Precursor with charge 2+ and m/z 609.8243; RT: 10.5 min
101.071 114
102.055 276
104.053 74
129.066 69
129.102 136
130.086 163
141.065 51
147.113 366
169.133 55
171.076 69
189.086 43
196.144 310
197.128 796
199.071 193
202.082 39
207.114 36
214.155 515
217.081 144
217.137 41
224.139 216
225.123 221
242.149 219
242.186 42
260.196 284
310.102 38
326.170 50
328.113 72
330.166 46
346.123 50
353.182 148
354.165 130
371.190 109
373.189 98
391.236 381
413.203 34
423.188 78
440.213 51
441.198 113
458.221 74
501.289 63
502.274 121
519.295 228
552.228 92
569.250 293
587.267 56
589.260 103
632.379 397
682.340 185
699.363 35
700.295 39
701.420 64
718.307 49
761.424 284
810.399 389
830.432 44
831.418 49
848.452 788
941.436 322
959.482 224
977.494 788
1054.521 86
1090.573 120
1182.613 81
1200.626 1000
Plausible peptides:
1. QLESELQMLK, 99%
Mods: none | Calculated mass: 1217.6326 Da | Error: +1.2 ppm | Bond coverage: 9 of 9 | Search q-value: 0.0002 | Observed mass: 1217.634 Da | Residues whose order the peaks leave open: none
Marked peaks: 101.071 a1, 102.055 E immonium, 104.053 M immonium, 129.102 y1-H2O, 130.086 y1-NH3, 147.113 y1, 189.086 int ES-CO, 199.071 int ES-H2O, 214.155 a2, 217.081 int ES, 224.139 b2-H2O, 225.123 b2-NH3, 242.149 b2, 242.186 y2-H2O, 260.196 y2, 328.113 int ESE-H2O, 330.166 int LES, 346.123 int ESE, 353.182 b3-H2O, 354.165 b3-NH3, 371.190 b3, 373.189 int LQM, 391.236 y3, 440.213 b4-H2O, 441.198 b4-NH3, 458.221 b4, 519.295 y4, 569.250 b5-H2O, 587.267 b5, 632.379 y5, 682.340 b6-H2O, 761.424 y6, 810.399 b7-H2O, 831.418 y7-NH3, 848.452 y7, 941.436 b8-H2O, 959.482 y8-H2O, 977.494 y8, 1054.521 b9-H2O, 1090.573 y9

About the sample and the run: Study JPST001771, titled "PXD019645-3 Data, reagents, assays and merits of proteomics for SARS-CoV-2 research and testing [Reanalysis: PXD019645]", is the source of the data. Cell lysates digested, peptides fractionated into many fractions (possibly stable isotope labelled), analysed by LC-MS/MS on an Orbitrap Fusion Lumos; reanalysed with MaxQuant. The sample: material: cells. enzyme=trypsin. Mass spectrometer: Orbitrap Fusion Lumos.